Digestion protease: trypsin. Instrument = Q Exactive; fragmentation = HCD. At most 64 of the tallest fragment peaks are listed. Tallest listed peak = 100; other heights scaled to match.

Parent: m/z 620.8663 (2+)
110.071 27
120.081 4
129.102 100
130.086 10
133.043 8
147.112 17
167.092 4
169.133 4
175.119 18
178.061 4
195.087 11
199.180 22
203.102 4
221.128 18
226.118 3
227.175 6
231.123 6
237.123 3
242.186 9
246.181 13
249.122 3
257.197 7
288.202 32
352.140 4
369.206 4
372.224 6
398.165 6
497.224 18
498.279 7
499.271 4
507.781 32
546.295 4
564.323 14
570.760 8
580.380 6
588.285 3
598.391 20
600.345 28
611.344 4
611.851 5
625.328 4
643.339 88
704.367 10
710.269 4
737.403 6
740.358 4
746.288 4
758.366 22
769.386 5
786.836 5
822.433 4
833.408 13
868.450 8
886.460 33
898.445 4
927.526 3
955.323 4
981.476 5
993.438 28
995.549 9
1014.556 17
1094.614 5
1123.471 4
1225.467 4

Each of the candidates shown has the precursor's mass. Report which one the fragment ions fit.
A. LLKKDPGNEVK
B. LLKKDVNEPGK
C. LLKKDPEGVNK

A, namely LLKKDPGNEVK. The matched b and y ions number 13 for A, 10 for B and 11 for C.

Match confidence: confident, 99%
Peak identities: y1-H2O = 129.102, y6 = 643.339, y8 = 886.460, y9++ = 507.781, a2 = 199.180, y7 = 758.366, b5 = 598.391, y1 = 147.112, y9 = 1014.556, y10++ = 564.323, y2 = 246.181, y1-NH3 = 130.086, int LK = 242.186, b9 = 995.549, y8-H2O = 868.450, b9++ = 498.279, int KK = 257.197, b2 = 227.175, b5-H2O = 580.380, int PGNE = 398.165, int KKD = 372.224, b10 = 1094.614, y7-H2O = 740.358, y6-H2O = 625.328, y9-NH3++ = 499.271